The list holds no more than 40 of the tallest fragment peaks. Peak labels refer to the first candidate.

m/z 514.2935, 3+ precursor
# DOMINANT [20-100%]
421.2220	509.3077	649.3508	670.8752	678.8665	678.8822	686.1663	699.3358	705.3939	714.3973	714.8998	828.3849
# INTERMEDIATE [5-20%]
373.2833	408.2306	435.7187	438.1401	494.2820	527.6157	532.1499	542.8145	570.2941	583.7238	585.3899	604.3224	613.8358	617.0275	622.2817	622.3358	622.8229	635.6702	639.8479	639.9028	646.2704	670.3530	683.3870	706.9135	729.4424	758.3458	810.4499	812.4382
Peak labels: y(3) 373.2833 | y(10)++ 622.3358 | b(11)-H2O++ 639.8479 | y(11)++ 678.8822 | b(6) 683.3870 | b(12)++ 705.3939 | y(12)++ 714.3973 | y(6) 729.4424 | b(7) 812.4382
Potential peptides:
1. LAIRNDEELNKLL (0.99)
Modified residues: none | Molecular formula: C67H117N19O22 | Calculated monoisotopic mass: 1539.8621 Da | Intensity explained: 28% | Cleavages seen: 7 of 12 | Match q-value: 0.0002 | Neutral mass: 1539.859 Da | Order not fixed by the main ion series: R4-D6, E8-N10, K11-L12

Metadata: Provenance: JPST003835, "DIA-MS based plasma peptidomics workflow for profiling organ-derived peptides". The sample was obtained from Mus musculus. Sample conditions: material: liver; extract: endogenous peptide extract. Measurement was carried out with no protease digestion. Instrument | timsTOF HT.